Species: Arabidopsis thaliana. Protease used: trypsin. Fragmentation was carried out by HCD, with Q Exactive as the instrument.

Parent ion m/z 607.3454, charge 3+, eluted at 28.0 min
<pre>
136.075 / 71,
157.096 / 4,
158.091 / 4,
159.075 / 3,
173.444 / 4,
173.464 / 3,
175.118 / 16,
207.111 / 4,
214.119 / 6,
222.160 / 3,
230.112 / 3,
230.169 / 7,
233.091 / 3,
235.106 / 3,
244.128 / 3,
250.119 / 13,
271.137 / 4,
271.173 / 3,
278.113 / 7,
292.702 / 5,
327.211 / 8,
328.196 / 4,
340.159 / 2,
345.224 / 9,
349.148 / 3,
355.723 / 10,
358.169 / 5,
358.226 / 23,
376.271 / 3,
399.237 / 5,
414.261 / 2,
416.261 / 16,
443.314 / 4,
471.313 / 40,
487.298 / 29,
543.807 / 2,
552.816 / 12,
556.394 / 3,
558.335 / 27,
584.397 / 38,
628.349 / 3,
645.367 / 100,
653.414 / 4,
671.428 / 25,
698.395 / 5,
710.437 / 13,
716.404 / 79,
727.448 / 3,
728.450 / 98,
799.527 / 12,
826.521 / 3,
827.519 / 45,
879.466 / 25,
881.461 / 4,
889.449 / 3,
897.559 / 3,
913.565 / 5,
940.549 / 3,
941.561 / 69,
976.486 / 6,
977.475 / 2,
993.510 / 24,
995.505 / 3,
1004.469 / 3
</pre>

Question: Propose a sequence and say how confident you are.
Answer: (tmt)-QILSGVNYASAAAGIR
Confidence in the match: very high

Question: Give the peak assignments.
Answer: {"645.367": "y7", "728.450": "b5", "716.404": "y8", "136.075": "imm(Y)", "941.561": "b7", "827.519": "b6", "471.313": "b2", "584.397": "b3", "487.298": "y5", "558.335": "y6", "671.428": "b4", "879.466": "y9", "993.510": "y10", "358.226": "b1", "175.118": "y1", "416.261": "y4", "710.437": "b5-H2O", "250.119": "int(NY-CO)", "799.527": "a6", "345.224": "y3", "327.211": "y3-H2O", "230.169": "tag ion", "278.113": "int(NY)", "214.119": "int(VN)", "976.486": "y10-NH3", "698.395": "y8-H2O", "358.169": "int(SGVN)", "913.565": "a7", "399.237": "y4-NH3", "653.414": "b4-H2O", "328.196": "y3-NH3", "443.314": "a2", "207.111": "int(YA-CO)", "271.137": "int(GVN)", "157.096": "int(GV)", "158.091": "y1-NH3", "159.075": "int(AS)", "230.112": "int(ASA)", "235.106": "int(YA)", "349.148": "int(NYA)", "244.128": "int(SGV)", "271.173": "y2-NH3"}

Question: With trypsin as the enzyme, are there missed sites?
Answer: It has none.

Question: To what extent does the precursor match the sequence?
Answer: The computed m/z is 607.3458; the error is therefore -0.6 ppm.